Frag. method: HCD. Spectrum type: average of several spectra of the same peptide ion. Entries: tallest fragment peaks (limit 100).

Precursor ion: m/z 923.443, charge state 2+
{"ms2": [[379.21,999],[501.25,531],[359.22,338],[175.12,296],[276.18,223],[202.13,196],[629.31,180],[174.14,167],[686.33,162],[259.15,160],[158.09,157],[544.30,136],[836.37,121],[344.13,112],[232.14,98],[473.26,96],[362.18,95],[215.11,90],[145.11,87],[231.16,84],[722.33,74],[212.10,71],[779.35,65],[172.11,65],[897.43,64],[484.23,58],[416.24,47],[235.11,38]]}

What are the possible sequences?
(+144.10)-GGQGGAGGPGGLGGPMDFGR (confident, 99%)

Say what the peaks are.
145.11 whole tag, 158.09 y1-NH3, 174.14 a1, 175.12 y1, 202.13 b1, 212.10 int(GGP), 215.11 y2-NH3, 231.16 a2, 232.14 y2, 259.15 b2, 344.13 int(PMD), 359.22 a3, 362.18 y3-NH3, 379.21 y3, 473.26 a5, 484.23 b5-NH3, 501.25 b5, 629.31 b7, 686.33 b8, 722.33 y6, 779.35 y7, 836.37 y8, 897.43 b11

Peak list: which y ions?
y1, y2, y3, y6, y7 and y8.